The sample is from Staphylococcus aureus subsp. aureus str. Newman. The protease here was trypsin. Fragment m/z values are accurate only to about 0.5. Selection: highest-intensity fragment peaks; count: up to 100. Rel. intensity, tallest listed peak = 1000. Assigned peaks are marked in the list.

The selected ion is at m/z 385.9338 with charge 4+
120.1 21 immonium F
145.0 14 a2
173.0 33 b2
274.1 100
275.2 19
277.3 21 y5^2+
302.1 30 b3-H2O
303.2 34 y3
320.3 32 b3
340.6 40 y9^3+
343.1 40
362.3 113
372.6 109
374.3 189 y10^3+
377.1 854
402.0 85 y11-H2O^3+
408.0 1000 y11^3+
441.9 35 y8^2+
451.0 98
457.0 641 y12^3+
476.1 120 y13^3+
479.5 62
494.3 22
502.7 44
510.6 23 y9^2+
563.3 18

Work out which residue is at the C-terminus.
R (arginine).

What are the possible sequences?
DGFTTHDVDHIAGR - 0.99

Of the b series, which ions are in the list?
b2 and b3.

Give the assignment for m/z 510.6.
Ion y9^2+ is the peak at m/z 510.6: the last 9 residues (HDVDHIAGR), charge 2+.

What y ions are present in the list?
y3, y5, y8, y9, y10, y11, y12 and y13.

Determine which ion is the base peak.
m/z 408.0 is labelled y11^3+, which refers to the last 11 residues (TTHDVDHIAGR), charge 3+.